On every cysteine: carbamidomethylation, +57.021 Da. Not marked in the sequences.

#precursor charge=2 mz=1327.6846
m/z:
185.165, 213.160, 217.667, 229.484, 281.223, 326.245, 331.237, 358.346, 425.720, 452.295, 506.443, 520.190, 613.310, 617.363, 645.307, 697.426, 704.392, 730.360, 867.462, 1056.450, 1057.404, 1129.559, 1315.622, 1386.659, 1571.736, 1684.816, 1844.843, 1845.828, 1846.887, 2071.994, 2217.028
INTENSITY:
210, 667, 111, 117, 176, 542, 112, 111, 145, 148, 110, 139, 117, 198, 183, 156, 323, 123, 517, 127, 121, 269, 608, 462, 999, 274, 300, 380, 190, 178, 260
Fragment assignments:
m/z 331.237: y3 +AIK
m/z 617.363: y6 +GTQ
m/z 704.392: y7 +S
m/z 867.462: y8 +Y
m/z 1129.559: y10 +FD
m/z 1315.622: y12 +GE
m/z 1386.659: y13 +A
m/z 1571.736: y15 +GQ
m/z 1684.816: y16 +I
m/z 1844.843: y17 +C
m/z 2071.994: y20 +GGL
m/z 213.160: b2 +VL
m/z 326.245: b3 +L
m/z 697.426: b8
m/z 185.165: a2
Best candidate: VLLLGSGGLCIGQAGEFDYSGTQAIK [99%]
PTMs: only the fixed ones | Theoretical neutral mass: 2653.3422 Da | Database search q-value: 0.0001 | Observed mass: 2653.355 Da

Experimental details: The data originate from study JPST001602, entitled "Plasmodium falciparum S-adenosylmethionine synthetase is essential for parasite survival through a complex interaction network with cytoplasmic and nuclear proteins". Sample conditions: organism: Plasmodium falciparum; strain: NF54; extract: streptavidin pull-down of biotinylated proteins; method: nanoLC-MS/MS Orbitrap Exploris 480 DDA positive mode. Digestion: trypsin. Fragmentation used: HCD.